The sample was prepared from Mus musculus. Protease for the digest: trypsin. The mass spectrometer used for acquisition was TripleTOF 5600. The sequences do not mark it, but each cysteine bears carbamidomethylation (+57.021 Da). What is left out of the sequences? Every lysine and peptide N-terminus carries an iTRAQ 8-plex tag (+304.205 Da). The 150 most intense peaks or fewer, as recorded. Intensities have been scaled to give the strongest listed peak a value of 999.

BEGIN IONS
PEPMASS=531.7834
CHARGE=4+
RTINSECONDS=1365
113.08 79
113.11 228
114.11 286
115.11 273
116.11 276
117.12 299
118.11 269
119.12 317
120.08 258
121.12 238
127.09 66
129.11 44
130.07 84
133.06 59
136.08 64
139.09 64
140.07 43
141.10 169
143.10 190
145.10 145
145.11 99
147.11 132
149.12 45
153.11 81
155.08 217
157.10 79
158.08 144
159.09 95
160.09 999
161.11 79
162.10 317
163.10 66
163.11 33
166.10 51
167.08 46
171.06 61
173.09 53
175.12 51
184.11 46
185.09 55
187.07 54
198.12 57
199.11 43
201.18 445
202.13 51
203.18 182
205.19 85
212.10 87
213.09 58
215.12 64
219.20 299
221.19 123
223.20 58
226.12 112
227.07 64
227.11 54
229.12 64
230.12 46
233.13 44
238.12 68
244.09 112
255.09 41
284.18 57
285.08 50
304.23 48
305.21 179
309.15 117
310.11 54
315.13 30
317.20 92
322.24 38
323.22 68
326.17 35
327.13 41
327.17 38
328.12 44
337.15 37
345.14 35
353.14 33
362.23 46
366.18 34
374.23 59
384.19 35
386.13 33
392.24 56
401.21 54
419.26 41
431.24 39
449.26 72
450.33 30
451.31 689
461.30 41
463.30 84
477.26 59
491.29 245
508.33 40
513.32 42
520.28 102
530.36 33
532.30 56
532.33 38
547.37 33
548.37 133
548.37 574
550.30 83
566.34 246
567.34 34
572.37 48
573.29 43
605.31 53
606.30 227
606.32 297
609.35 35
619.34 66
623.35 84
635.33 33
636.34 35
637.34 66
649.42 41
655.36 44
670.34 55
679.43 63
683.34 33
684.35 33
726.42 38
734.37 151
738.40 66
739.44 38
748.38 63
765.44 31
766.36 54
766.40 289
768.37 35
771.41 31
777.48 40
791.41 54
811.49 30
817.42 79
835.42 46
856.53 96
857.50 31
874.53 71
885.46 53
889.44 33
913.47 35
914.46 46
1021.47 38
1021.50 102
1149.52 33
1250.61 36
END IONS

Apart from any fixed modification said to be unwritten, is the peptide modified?
No modification to report.

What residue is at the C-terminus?
K = lysine.

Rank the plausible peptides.
WDQTADQTPGATPK
Probability correct: 99%

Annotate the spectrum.
y1 451.31; y2 548.37; y3 649.42; y5 777.48; y6 874.53; y13++ 817.42; b1 491.29; b2 606.32; b3 734.37; b4 835.42; b6 1021.50; b7 1149.52; b8 1250.61; y2-H2O 530.36; y6-H2O 856.53; y6-NH3 857.50; y10-H2O++ 636.34; b5-NH3 889.44; a1 463.30; internal-PGA 226.12; internal-QTP-H2O 309.15; internal-ADQ 315.13; internal-QTP 327.17; internal-DQT 345.14; internal-QTPG 384.19; Imm-W 159.09; tag ion 305.21; tag reporter 113.11; tag reporter 114.11; tag reporter 115.11; tag reporter 116.11; tag reporter 117.12; tag reporter 118.11; tag reporter 119.12; tag reporter 121.12

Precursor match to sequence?
From the calculated m/z, 531.7850, an error of -3.0 ppm follows.

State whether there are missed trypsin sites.
No missed cleavages.

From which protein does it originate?
Splicing factor 3B subunit 1 (Sf3b1, Q99NB9), residues 200 to 213.